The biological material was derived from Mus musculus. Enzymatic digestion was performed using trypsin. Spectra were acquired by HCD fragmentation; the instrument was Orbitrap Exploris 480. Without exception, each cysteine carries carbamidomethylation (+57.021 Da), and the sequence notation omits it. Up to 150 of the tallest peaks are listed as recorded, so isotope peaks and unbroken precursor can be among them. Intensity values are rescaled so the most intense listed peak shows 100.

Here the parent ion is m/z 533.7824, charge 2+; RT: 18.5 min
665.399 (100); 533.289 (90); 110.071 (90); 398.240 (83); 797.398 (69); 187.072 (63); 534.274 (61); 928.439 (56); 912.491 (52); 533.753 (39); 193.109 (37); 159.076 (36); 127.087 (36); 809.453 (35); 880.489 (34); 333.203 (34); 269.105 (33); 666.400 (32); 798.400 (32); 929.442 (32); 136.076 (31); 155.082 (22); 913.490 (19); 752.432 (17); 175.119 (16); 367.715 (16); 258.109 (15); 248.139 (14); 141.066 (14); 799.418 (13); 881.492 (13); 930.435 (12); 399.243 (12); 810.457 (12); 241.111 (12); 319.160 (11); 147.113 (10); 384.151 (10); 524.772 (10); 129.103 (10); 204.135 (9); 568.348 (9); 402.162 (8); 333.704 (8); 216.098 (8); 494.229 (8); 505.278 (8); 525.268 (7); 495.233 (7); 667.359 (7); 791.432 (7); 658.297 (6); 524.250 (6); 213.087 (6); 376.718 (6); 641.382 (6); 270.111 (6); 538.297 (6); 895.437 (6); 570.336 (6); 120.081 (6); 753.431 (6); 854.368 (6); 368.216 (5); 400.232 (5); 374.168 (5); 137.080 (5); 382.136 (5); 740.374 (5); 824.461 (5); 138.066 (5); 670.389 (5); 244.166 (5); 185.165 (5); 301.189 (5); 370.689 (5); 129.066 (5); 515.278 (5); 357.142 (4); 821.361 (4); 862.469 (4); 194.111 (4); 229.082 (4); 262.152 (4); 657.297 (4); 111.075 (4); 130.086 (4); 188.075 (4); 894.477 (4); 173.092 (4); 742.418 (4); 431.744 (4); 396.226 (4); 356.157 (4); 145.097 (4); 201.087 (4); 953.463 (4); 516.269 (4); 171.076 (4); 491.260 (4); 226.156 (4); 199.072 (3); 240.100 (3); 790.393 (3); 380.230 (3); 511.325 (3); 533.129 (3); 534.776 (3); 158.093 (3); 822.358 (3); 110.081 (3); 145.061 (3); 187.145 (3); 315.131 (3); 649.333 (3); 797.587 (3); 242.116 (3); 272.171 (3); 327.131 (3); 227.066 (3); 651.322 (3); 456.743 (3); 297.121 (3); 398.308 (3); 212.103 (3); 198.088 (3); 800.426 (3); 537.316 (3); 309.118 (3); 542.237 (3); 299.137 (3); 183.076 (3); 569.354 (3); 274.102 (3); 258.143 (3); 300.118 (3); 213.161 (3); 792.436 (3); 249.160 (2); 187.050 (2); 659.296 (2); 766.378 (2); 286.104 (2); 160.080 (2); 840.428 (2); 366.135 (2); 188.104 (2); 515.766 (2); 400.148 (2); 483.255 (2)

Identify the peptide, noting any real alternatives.
1. GEAGSPGIPGPK (99%)

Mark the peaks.
127.087 [internal PG-CO] | 129.066 [internal AG] | 129.103 [y1-H2O] | 130.086 [y1-NH3] | 145.061 [internal GS] | 147.113 [y1] | 155.082 [internal PG] | 159.076 [a2] | 160.080 [a2 iso1] | 173.092 [internal EA-CO] | 183.076 [internal EA-H2O] | 187.072 [b2] | 188.075 [b2 iso1] | 198.088 [internal AGS-H2O] | 201.087 [internal EA] | 216.098 [internal AGS] | 226.156 [y2-H2O] | 240.100 [b3-H2O] | 242.116 [internal GSP] | 244.166 [y2] | 258.109 [b3] | 297.121 [b4-H2O] | 299.137 [internal GSPG] | 301.189 [y3] | 315.131 [b4] | 333.203 [y7++] | 333.704 [y7++ iso1] | 367.715 [y8-H2O++] | 368.216 [y8-H2O++ iso1] | 374.168 [a5] | 376.718 [y8++] | 380.230 [y4-H2O] | 384.151 [b5-H2O] | 396.226 [y9-H2O++] | 398.240 [y4] | 399.243 [y4 iso1] | 402.162 [b5] | 431.744 [y10-H2O++] | 511.325 [y5] | 524.772 [p-H2O++] | 568.348 [y6] | 569.354 [y6 iso1] | 665.399 [y7] | 666.400 [y7 iso1] | 752.432 [y8] | 753.431 [y8 iso1] | 766.378 [b9] | 809.453 [y9] | 810.457 [y9 iso1] | 880.489 [y10] | 881.492 [y10 iso1]

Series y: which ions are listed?
y1, y2, y3, y4, y5, y6, y7, y8, y9 and y10.